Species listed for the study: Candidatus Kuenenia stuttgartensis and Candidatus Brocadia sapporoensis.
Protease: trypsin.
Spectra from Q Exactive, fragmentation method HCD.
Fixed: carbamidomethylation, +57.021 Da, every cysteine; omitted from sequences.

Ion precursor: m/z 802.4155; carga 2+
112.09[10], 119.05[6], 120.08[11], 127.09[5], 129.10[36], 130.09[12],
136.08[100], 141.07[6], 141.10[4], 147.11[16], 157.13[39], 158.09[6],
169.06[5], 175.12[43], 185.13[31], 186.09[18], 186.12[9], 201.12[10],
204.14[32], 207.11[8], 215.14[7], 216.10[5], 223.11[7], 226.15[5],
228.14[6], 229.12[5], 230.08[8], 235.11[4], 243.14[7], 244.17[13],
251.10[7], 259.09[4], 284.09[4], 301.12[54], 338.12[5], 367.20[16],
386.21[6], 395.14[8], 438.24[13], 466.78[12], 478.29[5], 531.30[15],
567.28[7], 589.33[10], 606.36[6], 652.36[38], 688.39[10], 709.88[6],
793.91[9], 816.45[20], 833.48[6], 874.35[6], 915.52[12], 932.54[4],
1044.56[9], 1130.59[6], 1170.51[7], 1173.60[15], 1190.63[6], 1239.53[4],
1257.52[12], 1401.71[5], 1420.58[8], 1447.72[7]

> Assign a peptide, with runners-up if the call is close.
ANDLEEVQVQFRR [high]

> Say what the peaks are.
{"175.12": "y1+", "478.29": "y3+", "606.36": "y4+", "833.48": "y6+", "932.54": "y7+", "466.78": "y7++", "531.30": "y8++", "1190.63": "y9+", "652.36": "y10++", "709.88": "y11++", "186.09": "b2+", "301.12": "b3+", "589.33": "y4-NH3+", "688.39": "y5-NH3+", "816.45": "y6-NH3+", "915.52": "y7-NH3+", "1044.56": "y8-NH3+", "1173.60": "y9-NH3+", "1401.71": "y11-NH3+", "169.06": "b2-NH3+", "284.09": "b3-NH3+", "158.09": "a2+", "793.91": "precursor-NH3++", "112.09": "immonium R-NH3", "120.08": "immonium F"}

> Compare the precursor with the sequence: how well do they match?
The mass error is +3.1 ppm, as the calculated m/z is 802.4130.

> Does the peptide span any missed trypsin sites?
1, on the C-terminal side of R12.

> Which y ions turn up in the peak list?
y1, y3, y4, y6, y7, y8, y9, y10 and y11.

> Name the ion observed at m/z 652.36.
m/z 652.36 is labelled y10++, which refers to the last 10 residues (LEEVQVQFRR), charge 2+.